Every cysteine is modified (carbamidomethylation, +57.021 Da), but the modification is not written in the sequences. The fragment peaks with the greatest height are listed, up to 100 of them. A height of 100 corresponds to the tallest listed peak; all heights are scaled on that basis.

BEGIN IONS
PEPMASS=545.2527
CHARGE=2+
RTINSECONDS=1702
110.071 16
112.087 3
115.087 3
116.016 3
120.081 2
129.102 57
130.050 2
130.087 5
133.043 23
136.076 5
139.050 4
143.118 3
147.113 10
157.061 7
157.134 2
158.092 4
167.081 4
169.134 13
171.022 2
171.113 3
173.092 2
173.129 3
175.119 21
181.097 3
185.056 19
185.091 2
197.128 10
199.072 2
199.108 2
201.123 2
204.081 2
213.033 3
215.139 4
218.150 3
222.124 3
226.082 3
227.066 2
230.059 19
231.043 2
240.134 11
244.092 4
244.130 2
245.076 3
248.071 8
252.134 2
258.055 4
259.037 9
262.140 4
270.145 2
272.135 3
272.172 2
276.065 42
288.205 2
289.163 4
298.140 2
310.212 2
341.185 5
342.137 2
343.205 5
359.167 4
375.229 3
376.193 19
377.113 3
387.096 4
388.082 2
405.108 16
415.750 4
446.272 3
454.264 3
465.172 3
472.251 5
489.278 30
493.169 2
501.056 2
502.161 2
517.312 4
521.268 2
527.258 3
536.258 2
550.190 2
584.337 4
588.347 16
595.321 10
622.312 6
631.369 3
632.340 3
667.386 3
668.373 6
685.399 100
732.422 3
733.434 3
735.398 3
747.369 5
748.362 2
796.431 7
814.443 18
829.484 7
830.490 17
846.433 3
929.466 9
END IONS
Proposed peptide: CDEPVLSNR
Chance of being right: 99%
Elemental formula: C43H72N14O17S
Theoretical neutral mass: 1088.4921 Da
Mass error: -1.1 ppm
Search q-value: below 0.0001
Neutral mass: 1088.491 Da
Order taken from the database: none
Explained peaks: Imm-R-17 (112.087); a1 (133.043); y1-17 (158.092); internal PV-28 (169.134); internal LS-28 (173.129); y1 (175.119); internal PV (197.128); internal LS (201.123); internal DE-18 (227.066); internal DE (245.076); a2 (248.071); b2-18 (258.055); y2-17 (272.135); b2 (276.065); y2 (289.163); internal PVL (310.212); y6^2 (343.205); y3-17 (359.167); y3 (376.193); a3 (377.113); b3-18 (387.096); b3 (405.108); y4-17 (472.251); y4 (489.278); b4 (502.161); y5 (588.347); y6-18 (667.386); y6-17 (668.373); y6 (685.399); y7-18 (796.431); y7 (814.443); y8 (929.466)

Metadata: Sample origin: Oryctolagus cuniculus. The digestion used trypsin. Mass spectrometer used: Orbitrap Exploris 240.